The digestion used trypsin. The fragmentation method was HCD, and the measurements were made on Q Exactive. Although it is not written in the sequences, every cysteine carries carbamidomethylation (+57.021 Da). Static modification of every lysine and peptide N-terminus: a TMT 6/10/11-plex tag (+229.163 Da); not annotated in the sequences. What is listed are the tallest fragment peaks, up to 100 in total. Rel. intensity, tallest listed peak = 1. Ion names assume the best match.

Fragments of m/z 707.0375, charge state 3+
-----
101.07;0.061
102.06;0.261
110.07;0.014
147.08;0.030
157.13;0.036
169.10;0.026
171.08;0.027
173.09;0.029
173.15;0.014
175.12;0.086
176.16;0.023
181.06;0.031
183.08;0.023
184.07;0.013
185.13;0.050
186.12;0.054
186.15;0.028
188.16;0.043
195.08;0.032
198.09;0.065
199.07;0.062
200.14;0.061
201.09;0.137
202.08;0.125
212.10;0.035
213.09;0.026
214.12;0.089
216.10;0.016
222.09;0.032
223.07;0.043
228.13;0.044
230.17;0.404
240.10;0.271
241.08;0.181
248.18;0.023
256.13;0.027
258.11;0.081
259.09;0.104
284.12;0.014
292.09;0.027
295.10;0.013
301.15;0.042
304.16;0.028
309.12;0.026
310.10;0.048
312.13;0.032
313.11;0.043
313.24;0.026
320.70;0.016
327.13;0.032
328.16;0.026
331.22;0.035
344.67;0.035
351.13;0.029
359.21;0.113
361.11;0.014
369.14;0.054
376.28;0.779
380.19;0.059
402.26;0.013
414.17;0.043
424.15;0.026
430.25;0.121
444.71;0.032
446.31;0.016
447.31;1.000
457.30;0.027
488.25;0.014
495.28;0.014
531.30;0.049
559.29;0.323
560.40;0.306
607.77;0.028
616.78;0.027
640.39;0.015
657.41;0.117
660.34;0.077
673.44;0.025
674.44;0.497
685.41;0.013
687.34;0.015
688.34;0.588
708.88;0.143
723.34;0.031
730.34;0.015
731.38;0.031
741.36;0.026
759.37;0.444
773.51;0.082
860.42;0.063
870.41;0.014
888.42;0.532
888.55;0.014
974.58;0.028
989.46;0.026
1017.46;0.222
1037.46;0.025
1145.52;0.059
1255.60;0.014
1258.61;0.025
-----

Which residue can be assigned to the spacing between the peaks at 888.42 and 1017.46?
Subtraction gives 129.04, which matches the residue mass of glutamate (E) (129.04).

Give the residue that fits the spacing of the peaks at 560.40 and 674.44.
The distance between the peaks is 114.04, which fits the residue mass of asparagine (N), 114.04.

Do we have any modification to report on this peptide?
Yep: deamidation on Q1.

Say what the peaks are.
m/z 376.28: y1 +K
m/z 447.31: y2 +A
m/z 560.40: y3 +L
m/z 674.44: y4 +N
m/z 773.51: y5 +V
m/z 974.58: y7 +SN
m/z 359.21: b1 +Q[+0.9840]
m/z 430.25: b2 +A
m/z 559.29: b3 +E
m/z 688.34: b4 +E
m/z 759.37: b5 +A
m/z 888.42: b6 +E
m/z 1017.46: b7 +E
m/z 1145.52: b8 +Q
m/z 657.41: y4-NH3
m/z 741.36: b5-H2O
m/z 870.41: b6-H2O
m/z 331.22: a1
m/z 402.26: a2
m/z 531.30: a3
m/z 660.34: a4
m/z 731.38: a5
m/z 860.42: a6
m/z 989.46: a7
m/z 157.13: internal-LA-CO
m/z 173.09: internal-AE-CO
m/z 183.08: internal-AE-H2O
m/z 184.07: internal-SN-H2O
m/z 185.13: internal-LA
m/z 186.12: internal-NV-CO
m/z 198.09: internal-QS-H2O
m/z 200.14: internal-NL-CO
m/z 201.09: internal-AE
m/z 202.08: internal-SN
m/z 214.12: internal-NV
m/z 216.10: internal-QS
m/z 228.13: internal-NL
m/z 240.10: internal-EQ-H2O
m/z 241.08: internal-EE-H2O
m/z 258.11: internal-EQ
m/z 259.09: internal-EE
m/z 301.15: internal-SNV
m/z 328.16: internal-NVN
m/z 101.07: immonium Q
m/z 102.06: immonium E
m/z 230.17: whole tag

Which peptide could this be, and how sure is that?
Q[+0.9840]AEEAEEQSNVNLAK
Reliability: high, 99%
Alternative assignments: -

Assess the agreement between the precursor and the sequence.
A theoretical m/z of 707.0355 puts the error at +2.8 ppm.

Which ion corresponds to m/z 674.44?
Ion y4 is the peak at m/z 674.44: the last 4 residues (NLAK), charge 1+.

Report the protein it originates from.
Myosin-4 (Myh4, Q5SX39), residues 1885 to 1899 (other genes whose proteins hold it: 1).

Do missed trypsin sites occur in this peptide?
None.